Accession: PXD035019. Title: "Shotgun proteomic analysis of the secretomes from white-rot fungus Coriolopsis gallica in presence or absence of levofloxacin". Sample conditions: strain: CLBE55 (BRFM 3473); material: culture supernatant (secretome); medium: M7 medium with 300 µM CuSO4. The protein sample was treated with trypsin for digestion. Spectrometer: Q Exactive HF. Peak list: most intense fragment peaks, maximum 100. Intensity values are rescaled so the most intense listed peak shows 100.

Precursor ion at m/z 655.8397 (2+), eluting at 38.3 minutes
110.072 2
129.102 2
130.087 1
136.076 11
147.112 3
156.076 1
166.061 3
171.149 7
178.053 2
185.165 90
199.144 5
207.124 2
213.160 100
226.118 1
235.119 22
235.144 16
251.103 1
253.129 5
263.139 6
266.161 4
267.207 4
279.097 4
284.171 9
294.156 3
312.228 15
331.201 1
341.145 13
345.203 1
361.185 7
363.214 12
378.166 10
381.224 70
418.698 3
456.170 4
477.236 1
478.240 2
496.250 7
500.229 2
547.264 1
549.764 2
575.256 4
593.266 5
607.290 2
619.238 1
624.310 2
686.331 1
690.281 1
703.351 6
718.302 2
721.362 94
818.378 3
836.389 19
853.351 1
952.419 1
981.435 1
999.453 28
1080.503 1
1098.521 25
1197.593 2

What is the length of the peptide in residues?
11 amino acid residues.

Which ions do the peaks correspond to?
- y1, 147.112
- y2, 284.171
- y3, 381.224
- y4, 496.250
- y5, 624.310
- y6, 721.362
- y6^2+, 361.185
- y7, 836.389
- y7^2+, 418.698
- y8, 999.453
- y8^2+, 500.229
- y9, 1098.521
- y9^2+, 549.764
- y10, 1197.593
- b2, 213.160
- b3, 312.228
- y1-18, 129.102
- y1-17, 130.087
- y2-18, 266.161
- y3-18, 363.214
- y4-18, 478.240
- y6-18, 703.351
- y7-18, 818.378
- y8-18, 981.435
- y9-18, 1080.503
- a2, 185.165
- VV-28 internal, 171.149
- VV internal, 199.144
- PH-28 internal, 207.124
- PQ internal, 226.118
- PH internal, 235.119
- VY-28 internal, 235.144
- YD-28 internal, 251.103
- VY internal, 263.139
- YD internal, 279.097
- DPQ internal, 341.145
- VYD internal, 378.166
- DPQD internal, 456.170
- VVYD internal, 477.236
- PQDPH internal, 575.256
- immonium H, 110.072
- immonium Y, 136.076

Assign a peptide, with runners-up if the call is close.
IVVYDPQDPHK
How sure: 99%
Close rivals: none

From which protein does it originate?
laccase (lac1, Q1W6B1), residues 145 to 155 (shared; other genes: 3).

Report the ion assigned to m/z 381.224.
The signal at m/z 381.224 is annotated y3: the last 3 residues (PHK), charge 1+.